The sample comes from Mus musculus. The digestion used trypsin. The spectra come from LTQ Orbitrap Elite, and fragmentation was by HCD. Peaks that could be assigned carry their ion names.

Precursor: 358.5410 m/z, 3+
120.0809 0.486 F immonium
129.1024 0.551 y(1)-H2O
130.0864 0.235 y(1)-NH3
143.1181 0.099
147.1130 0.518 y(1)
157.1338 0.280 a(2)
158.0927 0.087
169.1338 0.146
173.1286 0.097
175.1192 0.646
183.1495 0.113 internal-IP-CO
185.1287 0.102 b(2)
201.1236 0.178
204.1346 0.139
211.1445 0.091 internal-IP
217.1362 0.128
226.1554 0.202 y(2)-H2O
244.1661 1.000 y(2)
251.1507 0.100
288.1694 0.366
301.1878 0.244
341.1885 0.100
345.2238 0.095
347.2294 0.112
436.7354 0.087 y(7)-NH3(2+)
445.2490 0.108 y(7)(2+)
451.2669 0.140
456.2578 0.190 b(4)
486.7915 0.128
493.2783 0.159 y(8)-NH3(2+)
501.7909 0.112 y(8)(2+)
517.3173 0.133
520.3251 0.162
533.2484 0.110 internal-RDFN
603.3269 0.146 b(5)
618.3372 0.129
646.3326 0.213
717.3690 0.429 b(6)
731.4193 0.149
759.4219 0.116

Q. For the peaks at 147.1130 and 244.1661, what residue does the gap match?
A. A residue mass of 97.0528, that of proline (P), matches the observed gap of 97.0531.

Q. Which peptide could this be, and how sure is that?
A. ALRDFNIPK (99%)

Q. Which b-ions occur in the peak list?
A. b2, b4, b5 and b6.

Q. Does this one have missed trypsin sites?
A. The enzyme failed to cut after R3, giving a count of 1.

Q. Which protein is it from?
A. Dynein axonemal heavy chain 17 (Dnah17, Q69Z23), residues 2034 to 2042.